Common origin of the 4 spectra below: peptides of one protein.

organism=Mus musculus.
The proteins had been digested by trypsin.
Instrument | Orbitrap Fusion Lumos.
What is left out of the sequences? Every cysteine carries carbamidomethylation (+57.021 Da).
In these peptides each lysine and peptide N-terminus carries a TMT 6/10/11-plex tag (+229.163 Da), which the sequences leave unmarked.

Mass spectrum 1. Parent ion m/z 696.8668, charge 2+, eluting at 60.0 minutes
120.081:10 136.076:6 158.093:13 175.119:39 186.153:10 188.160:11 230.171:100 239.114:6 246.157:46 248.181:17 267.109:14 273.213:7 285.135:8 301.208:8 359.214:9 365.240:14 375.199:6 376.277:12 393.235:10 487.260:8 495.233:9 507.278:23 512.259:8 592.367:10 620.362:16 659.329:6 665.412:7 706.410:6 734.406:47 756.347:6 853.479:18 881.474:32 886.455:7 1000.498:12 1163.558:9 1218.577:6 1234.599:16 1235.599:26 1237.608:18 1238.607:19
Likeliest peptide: YNLNFHEAR
Est. probability: 99%
Matched peaks: imm F (120.081), imm Y (136.076), y_1-NH3 (158.093), y_1 (175.119), tag ion (230.171), int HE-CO (239.114), y_2 (246.157), int HE (267.109), int FH (285.135), a_1 (365.240), y_3 (375.199), b_1 (393.235), y_4-NH3 (495.233), b_2 (507.278), y_4 (512.259), a_3 (592.367), b_3 (620.362), y_5 (659.329), a_4 (706.410), b_4 (734.406), y_6-NH3 (756.347), a_5 (853.479), b_5 (881.474), y_7 (886.455), y_8 (1000.498)

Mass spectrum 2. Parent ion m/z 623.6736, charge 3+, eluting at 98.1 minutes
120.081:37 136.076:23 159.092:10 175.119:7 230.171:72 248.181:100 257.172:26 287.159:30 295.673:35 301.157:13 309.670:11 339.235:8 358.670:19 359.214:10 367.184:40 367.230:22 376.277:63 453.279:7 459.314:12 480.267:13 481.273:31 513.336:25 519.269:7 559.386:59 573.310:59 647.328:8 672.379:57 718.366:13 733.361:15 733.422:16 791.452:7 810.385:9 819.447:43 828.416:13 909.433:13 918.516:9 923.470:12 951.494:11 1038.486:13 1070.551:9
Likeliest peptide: EVDVFVSMGYHK
Est. probability: 99%
Matched peaks: imm F (120.081), imm Y (136.076), tag ion (230.171), y_2^2 (257.172), b_1 (359.214), y_1 (376.277), y_2 (513.336), b_3 (573.310), b_4 (672.379), y_4 (733.422), a_5 (791.452), b_5 (819.447), b_6 (918.516), y_6 (951.494)

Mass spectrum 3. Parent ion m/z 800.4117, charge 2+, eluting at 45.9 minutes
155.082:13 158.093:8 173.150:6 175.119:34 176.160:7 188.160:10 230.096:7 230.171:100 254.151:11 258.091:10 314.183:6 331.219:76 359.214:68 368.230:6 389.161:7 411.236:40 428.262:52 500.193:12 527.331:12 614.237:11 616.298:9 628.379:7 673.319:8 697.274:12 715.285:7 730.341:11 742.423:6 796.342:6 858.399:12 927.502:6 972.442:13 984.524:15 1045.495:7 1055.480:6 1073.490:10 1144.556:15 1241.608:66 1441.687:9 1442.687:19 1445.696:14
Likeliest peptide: EPCGGQNTVPGVR
Est. probability: 99%
Matched peaks: int PG (155.082), y_1-NH3 (158.093), y_1 (175.119), int PC-CO (230.096), tag ion (230.171), int VPG (254.151), int PC (258.091), y_3-NH3 (314.183), a_1 (331.219), b_1 (359.214), y_4-NH3 (411.236), y_4 (428.262), int PCGGQ (500.193), y_5 (527.331), int PCGGQN (614.237), b_3 (616.298), y_6 (628.379), b_4 (673.319), b_5 (730.341), y_7 (742.423), b_6 (858.399), y_9 (927.502), b_7 (972.442), y_10 (984.524), a_8 (1045.495), b_8-H2O (1055.480), b_8 (1073.490), y_11 (1144.556), y_12 (1241.608)

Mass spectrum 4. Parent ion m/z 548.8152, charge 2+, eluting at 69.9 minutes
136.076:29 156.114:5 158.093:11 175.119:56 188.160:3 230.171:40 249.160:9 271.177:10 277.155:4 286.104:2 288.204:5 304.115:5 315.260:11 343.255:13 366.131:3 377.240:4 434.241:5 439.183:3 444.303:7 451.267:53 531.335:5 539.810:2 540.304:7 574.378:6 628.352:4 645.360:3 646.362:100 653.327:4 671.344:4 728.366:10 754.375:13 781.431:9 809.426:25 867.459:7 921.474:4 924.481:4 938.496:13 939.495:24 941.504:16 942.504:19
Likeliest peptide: LTSDYLR
Est. probability: 99%
Matched peaks: imm Y (136.076), y_1-NH3 (158.093), y_1 (175.119), tag ion (230.171), int YL-CO (249.160), y_2-NH3 (271.177), int YL (277.155), int TSD-H2O (286.104), y_2 (288.204), int TSD (304.115), a_1 (315.260), b_1 (343.255), int SDY (366.131), y_3-NH3 (434.241), b_2 (444.303), y_3 (451.267), b_3 (531.335), precursor-H2O^2 (539.810), precursor-NH3^2 (540.304), b_4-H2O (628.352), b_4 (646.362), y_5 (653.327), y_6 (754.375), a_5 (781.431), b_5 (809.426)

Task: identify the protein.
Hyaluronan and proteoglycan link protein 1 (Hapln1, Q9QUP5).

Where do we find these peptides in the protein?
LTSDYLR (86-92), EVDVFVSMGYHK (93-104), YNLNFHEAR (172-180), EPCGGQNTVPGVR (226-238).

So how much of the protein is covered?
The protein has 356 residues and they cover 41 of them (12%).